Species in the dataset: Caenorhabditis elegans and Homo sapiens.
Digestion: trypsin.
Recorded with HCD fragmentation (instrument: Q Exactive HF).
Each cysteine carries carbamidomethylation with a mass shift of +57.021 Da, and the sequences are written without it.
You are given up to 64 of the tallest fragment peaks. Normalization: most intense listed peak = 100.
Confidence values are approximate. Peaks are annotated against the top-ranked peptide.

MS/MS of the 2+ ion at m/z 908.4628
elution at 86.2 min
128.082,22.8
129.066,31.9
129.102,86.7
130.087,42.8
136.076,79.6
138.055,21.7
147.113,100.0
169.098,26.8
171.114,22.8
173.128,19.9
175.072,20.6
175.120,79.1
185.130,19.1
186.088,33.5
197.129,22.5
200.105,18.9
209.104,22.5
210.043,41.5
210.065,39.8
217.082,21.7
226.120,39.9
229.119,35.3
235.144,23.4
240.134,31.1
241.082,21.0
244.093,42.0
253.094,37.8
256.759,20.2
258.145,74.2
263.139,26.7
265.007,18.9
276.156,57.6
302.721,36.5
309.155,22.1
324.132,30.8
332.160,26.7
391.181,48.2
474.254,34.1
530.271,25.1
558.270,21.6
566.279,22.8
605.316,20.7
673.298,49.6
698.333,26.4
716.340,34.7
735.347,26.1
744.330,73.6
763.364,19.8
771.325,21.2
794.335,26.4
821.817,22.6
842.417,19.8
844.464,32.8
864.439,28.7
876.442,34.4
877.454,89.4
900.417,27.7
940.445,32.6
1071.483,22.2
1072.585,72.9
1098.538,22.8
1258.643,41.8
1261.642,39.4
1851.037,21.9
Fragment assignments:
  147.113 y1 +K
  276.156 y2 +E
  391.181 y3 +D
  605.316 y5 +TI
  1072.585 y10
  1258.643 y12 +DA
  263.139 b2 +VY
  558.270 b5 +SAH
  673.298 b6 +D
  744.330 b7 +A
  940.445 b9 +PV
  1098.538 b11 +TG
  129.102 y1-18
  130.087 y1-17
  258.145 y2-18
  332.160 b3-18
  235.144 a2
  530.271 a5
  716.340 a7
  324.132 internal AHD
  136.076 imm. Y
Proposed sequence: VYSAHDAPVTGLTIDEK
Confidence: 99%
Precursor error: +3.3 ppm
Explained intensity: 44%
Cleavages seen: 10 of 16
From protein: WD_REPEATS_REGION domain-containing protein (CELE_F02E9.10, A5Z2V7)
Protein positions: 247-263